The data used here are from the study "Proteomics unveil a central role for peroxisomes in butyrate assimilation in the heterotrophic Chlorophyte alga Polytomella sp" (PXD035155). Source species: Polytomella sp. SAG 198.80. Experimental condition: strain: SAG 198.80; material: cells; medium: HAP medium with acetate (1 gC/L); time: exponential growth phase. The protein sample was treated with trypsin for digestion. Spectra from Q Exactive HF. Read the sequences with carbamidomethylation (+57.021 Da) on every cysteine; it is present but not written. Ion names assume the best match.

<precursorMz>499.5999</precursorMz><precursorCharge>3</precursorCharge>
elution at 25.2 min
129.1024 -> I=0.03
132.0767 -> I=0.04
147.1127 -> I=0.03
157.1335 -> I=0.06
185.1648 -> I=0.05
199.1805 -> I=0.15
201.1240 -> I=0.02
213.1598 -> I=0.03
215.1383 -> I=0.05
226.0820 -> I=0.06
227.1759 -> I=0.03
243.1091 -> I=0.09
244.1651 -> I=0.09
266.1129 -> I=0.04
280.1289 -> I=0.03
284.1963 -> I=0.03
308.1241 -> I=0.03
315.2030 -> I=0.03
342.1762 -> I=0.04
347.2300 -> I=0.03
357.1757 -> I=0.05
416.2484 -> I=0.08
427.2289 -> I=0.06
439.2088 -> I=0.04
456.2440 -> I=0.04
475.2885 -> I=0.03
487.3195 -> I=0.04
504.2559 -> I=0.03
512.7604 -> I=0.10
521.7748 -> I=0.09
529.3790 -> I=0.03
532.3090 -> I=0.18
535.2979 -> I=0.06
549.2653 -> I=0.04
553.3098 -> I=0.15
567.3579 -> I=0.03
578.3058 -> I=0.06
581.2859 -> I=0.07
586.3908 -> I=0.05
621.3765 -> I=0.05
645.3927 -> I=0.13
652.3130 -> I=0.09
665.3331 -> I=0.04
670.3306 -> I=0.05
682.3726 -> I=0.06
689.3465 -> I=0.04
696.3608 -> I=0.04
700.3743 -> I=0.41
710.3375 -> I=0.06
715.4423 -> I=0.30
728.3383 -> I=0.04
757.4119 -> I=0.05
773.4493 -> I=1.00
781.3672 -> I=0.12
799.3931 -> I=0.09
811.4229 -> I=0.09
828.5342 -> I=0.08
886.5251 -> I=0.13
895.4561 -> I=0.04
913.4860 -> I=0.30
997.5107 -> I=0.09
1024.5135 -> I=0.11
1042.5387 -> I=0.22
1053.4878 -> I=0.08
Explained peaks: 147.1127: y1+ +K; 244.1651: y2+ +P; 315.2030: y3+ +A; 416.2484: y4+ +T; 553.3098: y5+ +H; 700.3743: y6+ +F; 913.4860: y8+ +NV; 1042.5387: y9+ +E; 521.7748: y9++; 578.3058: y10++ +L; 243.1091: b2+ +NQ; 342.1762: b3+ +V; 129.1024: y1-H2O+; 535.2979: y5-H2O+; 682.3726: y6-H2O+; 1024.5135: y9-H2O+; 512.7604: y9-H2O++; 226.0820: b2-NH3+; 357.1757: int(LEN); 456.2440: int(VLEN)
Best candidate: NQVLENVFHTAPK
Match probability: 0.99
Modified residues: none
Chemical formula: C67H105N19O20
Calculated monoisotopic mass: 1495.7783 Da
Explained intensity: 36%
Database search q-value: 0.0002